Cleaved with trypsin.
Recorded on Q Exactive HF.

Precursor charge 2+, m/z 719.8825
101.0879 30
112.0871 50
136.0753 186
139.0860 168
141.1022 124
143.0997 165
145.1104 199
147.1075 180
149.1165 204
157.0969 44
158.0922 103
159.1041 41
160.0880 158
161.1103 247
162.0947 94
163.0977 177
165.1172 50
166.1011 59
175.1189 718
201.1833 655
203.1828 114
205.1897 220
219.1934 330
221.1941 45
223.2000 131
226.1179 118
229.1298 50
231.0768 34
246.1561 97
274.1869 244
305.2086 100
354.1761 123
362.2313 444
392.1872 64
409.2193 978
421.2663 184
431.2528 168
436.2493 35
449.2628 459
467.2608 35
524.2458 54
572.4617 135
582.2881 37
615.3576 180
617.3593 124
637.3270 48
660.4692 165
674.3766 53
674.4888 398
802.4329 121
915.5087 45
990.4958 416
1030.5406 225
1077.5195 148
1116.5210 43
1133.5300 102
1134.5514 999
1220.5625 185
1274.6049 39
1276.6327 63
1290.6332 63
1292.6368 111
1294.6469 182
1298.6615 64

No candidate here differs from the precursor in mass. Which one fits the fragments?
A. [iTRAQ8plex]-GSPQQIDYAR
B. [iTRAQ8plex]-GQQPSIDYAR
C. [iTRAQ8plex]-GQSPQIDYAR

The answer is A, [iTRAQ8plex]-GSPQQIDYAR. How many b and y ions match? 13 for A, 10 for B and 11 for C.

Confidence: 0.99
Marked peaks:
175.1189: y1
246.1561: y2
409.2193: y3
524.2458: y4
637.3270: y5
990.4958: y8
1077.5195: y9
362.2313: b1
449.2628: b2
674.3766: b4
802.4329: b5
915.5087: b6
1030.5406: b7
158.0922: y1-NH3
229.1298: y2-NH3
392.1872: y3-NH3
431.2528: b2-H2O
421.2663: a2
354.1761: internal PQQ
467.2608: internal PQQI
582.2881: internal PQQID
112.0871: R-NH3 immonium
136.0753: Y immonium
305.2086: cleaved tag